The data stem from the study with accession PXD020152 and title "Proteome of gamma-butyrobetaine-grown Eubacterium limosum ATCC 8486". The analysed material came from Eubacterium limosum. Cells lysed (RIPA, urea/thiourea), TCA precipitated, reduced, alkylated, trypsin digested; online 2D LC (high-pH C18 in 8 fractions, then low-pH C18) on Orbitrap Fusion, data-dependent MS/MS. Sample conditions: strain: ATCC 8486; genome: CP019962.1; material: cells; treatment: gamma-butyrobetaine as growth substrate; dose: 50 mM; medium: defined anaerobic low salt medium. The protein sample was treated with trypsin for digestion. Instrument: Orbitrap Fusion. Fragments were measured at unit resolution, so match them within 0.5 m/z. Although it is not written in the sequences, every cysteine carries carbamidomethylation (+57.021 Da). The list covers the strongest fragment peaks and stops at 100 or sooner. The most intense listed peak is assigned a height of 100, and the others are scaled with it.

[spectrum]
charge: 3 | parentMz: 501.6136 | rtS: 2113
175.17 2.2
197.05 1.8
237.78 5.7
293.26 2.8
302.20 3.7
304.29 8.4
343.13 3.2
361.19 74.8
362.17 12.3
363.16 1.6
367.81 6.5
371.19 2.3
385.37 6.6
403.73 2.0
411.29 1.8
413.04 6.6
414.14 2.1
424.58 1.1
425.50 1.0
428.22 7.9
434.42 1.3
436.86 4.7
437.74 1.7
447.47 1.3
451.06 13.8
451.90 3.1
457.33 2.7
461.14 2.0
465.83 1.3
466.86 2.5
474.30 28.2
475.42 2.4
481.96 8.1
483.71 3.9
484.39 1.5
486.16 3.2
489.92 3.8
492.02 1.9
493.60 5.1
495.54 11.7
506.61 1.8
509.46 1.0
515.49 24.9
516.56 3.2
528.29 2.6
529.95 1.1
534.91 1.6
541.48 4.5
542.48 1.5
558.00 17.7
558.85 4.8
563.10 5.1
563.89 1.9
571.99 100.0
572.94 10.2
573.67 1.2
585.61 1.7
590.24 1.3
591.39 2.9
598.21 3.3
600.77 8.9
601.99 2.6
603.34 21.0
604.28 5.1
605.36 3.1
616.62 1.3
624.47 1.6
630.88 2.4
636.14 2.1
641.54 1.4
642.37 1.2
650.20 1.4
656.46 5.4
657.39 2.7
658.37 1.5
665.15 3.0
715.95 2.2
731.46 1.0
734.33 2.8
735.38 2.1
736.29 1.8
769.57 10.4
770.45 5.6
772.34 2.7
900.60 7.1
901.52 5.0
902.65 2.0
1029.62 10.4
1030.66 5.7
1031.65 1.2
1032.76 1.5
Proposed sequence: KSVLLDLMELGER 99%
Precursor mass error: +1.0 ppm | Intensity explained: 68% | Bonds covered: 8 of 12 | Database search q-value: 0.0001 | From protein: Glucose-1-phosphate adenylyltransferase subunit GlgD (glgD, A0AAC9QTD6) | Protein's organism: Eubacterium limosum | Measured neutral mass: 1501.819 Da | Order taken from the database: K1-L5
What each peak is:
y1: 175.17
y2: 304.29
y3: 361.19
y4: 474.30
y5: 603.34
y5²⁺: 302.20
y6: 734.33
y6²⁺: 367.81
y8²⁺: 481.96
b5: 541.48
b6: 656.46
b7: 769.57
b7²⁺: 385.37
b8: 900.60
b8²⁺: 451.06
b9: 1029.62
b9²⁺: 515.49
b10²⁺: 571.99
b11²⁺: 600.77
y4-NH3: 457.33
y3+i: 362.17
y4+i: 475.42
b5+i: 542.48
y5+i: 604.28
b6+i: 657.39
b7+i: 770.45
b8+i: 901.52
b9+i: 1030.66